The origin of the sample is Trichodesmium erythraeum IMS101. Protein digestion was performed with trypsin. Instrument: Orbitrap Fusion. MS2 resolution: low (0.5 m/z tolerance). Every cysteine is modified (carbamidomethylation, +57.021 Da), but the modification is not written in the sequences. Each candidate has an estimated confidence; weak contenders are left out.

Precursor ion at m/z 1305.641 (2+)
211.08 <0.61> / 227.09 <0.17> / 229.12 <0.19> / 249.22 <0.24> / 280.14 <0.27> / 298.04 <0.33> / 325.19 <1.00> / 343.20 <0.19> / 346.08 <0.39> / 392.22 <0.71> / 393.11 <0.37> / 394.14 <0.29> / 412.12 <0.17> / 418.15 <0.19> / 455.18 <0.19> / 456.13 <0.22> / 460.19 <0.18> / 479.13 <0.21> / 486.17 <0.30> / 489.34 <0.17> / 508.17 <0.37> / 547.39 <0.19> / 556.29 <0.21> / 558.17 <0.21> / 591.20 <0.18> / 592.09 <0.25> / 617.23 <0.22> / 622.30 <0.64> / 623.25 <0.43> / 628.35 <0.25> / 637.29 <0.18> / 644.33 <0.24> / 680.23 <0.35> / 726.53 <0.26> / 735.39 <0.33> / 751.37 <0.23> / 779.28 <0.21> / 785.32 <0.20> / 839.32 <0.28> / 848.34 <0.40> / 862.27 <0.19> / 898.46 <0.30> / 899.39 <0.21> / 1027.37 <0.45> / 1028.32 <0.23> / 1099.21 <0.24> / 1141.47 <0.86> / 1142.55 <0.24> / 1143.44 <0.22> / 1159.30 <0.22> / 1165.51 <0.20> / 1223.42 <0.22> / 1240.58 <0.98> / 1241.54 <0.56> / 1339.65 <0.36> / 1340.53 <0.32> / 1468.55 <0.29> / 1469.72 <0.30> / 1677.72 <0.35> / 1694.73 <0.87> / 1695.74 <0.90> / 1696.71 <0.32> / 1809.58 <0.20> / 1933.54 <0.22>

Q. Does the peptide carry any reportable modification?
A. No.

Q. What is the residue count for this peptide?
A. Number of residues: 22.

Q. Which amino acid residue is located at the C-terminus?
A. Arginine, i.e. R.

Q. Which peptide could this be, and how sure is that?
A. LYDLSPLNPEEVVNEYLNFADR
Estimated confidence: 99%
Close rivals: none found

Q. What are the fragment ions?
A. 1240.58 y10, 1695.74 y14 isotope, 1694.73 y14, 1141.47 y9, 392.22 b3, 622.30 y5, 1241.54 y10 isotope, 1027.37 y8, 848.34 y14++, 508.17 y4, 1339.65 y11, 1677.72 y14-NH3, 735.39 y6, 1340.53 y11 isotope, 1469.72 b13, 898.46 y7, 1468.55 y12, 249.22 a2, 1142.55 b10, 1028.32 y8 isotope, 343.20 y3-H2O

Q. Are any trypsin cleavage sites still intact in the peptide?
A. None.

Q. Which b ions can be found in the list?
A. b3, b10 and b13.

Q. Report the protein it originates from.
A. Adenylosuccinate synthetase (purA, Q10ZD0), residues 174 to 195.

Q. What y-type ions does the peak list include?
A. y4, y5, y6, y7, y8, y9, y10, y11, y12 and y14.